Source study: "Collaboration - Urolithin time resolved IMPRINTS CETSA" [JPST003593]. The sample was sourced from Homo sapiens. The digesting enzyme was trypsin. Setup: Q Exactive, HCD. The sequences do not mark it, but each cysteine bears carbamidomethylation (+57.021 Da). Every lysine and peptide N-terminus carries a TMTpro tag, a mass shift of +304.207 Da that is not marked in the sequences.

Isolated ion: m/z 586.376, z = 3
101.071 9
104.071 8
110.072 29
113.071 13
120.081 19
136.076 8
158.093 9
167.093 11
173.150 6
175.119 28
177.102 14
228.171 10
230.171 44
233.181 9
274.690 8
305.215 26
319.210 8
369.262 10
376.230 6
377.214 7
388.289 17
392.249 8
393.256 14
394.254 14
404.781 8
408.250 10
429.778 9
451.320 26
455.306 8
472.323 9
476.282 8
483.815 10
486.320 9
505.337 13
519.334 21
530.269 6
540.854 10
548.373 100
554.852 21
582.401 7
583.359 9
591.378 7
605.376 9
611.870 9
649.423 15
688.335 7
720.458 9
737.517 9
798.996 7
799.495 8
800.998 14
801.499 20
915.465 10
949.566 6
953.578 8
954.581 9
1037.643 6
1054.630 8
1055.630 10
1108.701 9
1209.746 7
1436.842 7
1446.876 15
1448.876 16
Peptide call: KATGAATPK
Assignment confidence: 99%
Calculated mass: 1756.1029 Da
Bond coverage: 8 of 8
Protein match: Histone H1.4 (H1-4, P10412)
Residues: 140-148
Organism: Homo sapiens
Precursor neutral mass: 1756.106 Da
Assigned peaks: 274.69: y2++, 305.22: whole tag, 369.26: b1++, 404.78: b2++, 451.32: y1+, 455.31: b3++, 483.82: b4++, 519.33: b5++, 548.37: y2+, 554.85: b6++, 605.38: b7++, 649.42: y3+, 720.46: y4+, 737.52: b1+, 949.57: y7+, 1108.70: b6+, 1209.75: b7+